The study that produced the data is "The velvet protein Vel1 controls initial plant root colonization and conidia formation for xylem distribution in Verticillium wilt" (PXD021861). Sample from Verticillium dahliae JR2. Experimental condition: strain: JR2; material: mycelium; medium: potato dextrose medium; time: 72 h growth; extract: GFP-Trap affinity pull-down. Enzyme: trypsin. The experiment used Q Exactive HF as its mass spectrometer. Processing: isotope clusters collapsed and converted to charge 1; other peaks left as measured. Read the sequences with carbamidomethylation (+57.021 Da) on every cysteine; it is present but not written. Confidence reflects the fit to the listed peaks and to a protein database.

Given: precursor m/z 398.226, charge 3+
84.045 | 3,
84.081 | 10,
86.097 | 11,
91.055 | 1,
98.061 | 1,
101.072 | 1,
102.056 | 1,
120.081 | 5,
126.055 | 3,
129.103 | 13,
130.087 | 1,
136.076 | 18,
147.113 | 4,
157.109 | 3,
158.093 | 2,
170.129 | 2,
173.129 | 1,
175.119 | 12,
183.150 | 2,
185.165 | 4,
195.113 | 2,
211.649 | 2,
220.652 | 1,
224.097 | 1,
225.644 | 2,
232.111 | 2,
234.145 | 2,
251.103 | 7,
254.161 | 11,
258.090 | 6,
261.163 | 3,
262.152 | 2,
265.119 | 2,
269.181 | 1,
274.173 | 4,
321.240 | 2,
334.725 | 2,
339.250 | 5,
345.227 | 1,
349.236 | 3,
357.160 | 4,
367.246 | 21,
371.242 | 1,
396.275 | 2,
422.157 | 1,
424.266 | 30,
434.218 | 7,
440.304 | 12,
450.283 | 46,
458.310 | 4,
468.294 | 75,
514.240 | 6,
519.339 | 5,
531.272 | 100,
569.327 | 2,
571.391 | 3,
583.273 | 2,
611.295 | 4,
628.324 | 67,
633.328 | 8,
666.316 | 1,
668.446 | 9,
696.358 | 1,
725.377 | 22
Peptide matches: {"RPITPPPCVR": "99%"}
Formula: C52H89N17O13S
Intensity explained: 69%
Precursor neutral mass: 1191.656 Da
Annotation: 86.097 Imm-L/I | 157.109 y1-H2O | 158.093 y1-NH3 | 175.119 y1 | 195.113 int PP | 225.644 b4-H2O^2 | 254.161 b2 | 258.090 int PC | 274.173 b5-H2O^2 | 339.250 a3 | 349.236 b3-H2O | 357.160 int PCV | 367.246 b3 | 434.218 y3 | 450.283 b4-H2O | 468.294 b4 | 514.240 y4-NH3 | 531.272 y4 | 611.295 y5-NH3 | 628.324 y5 | 725.377 y6